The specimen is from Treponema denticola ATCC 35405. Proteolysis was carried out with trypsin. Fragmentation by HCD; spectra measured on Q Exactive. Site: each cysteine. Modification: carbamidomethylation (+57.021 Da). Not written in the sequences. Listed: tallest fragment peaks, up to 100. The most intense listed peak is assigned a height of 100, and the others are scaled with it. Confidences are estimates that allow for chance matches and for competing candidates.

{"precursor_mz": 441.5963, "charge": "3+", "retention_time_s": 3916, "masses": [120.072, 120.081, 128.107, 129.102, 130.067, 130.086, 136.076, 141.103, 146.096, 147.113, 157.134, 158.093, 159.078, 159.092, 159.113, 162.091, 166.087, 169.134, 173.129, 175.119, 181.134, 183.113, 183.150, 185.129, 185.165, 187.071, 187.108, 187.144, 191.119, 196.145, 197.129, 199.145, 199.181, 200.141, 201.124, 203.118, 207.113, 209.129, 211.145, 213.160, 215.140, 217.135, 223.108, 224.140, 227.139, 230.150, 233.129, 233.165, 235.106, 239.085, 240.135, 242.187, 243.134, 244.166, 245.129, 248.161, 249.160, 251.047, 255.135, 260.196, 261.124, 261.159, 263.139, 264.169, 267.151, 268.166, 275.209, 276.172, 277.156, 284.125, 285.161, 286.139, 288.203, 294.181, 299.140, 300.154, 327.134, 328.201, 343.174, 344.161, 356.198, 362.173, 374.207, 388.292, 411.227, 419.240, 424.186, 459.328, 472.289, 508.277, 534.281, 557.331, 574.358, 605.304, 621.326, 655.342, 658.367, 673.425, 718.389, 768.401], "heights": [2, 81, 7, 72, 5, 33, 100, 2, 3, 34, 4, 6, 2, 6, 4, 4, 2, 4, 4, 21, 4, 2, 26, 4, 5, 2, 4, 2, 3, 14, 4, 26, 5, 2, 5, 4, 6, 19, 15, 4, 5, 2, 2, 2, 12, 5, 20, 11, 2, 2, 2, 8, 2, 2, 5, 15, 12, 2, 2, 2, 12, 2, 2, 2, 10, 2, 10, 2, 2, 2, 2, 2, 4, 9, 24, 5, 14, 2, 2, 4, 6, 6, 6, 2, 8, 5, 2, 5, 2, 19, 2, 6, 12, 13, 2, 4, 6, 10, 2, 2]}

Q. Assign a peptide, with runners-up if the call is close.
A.
1. YYIPIVN[Deamidated]ALKK - almost certain, 99%

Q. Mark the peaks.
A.
129.102,y1-H2O+
130.086,y1-NH3+
136.076,immonium Y
147.113,y1+
275.209,y2+
286.139,int(VN[Deamidated]A)
299.140,a2+
300.154,int(N[Deamidated]AL)
327.134,b2+
374.207,int(YIP)
388.292,y3+
459.328,y4+
557.331,y5-NH3+
574.358,y5+
673.425,y6+

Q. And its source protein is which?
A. lipoate--protein ligase (TDE_1551, Q73MF7), residues 102 to 112.